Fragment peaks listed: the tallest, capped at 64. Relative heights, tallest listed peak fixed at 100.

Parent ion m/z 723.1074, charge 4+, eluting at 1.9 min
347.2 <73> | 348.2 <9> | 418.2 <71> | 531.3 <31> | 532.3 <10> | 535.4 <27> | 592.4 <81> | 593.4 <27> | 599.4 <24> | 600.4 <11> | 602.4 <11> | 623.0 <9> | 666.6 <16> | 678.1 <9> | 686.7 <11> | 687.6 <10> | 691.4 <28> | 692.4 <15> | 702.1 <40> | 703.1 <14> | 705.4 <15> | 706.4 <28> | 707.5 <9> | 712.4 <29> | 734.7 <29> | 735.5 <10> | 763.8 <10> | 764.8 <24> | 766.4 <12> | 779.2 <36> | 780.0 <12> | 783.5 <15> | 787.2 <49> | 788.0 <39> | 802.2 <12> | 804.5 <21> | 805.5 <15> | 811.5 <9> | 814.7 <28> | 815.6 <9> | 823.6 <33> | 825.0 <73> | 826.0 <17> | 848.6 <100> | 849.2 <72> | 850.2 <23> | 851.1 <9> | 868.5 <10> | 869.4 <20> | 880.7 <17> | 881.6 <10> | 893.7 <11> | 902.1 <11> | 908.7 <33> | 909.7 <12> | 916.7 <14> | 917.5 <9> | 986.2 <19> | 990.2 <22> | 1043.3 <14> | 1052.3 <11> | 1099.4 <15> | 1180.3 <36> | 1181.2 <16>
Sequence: DAVEALLAQYGLADC(cam)VHYLGQALAGDR - 0.99
Mods: carbamidomethylation on C15
Monoisotopic mass: 2888.4127 Da
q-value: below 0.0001
Neutral mass: 2888.400 Da
Matched peaks: y3 347.2, y4 418.2, b22^2 1180.3, y17^2 908.7, y15^2 823.6, y5 531.3, b7 712.4, b6 599.4, y18^2 990.2, b8 783.5, y6 602.4, b6 isotope 600.4, b19^2 1052.3, y5 isotope 532.3

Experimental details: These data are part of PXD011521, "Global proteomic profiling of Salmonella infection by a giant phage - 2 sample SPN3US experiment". Protein digestion was performed with trypsin. The spectra were recorded on LTQ Orbitrap Velos. Fragment masses are of low resolution, good to about 0.5 m/z.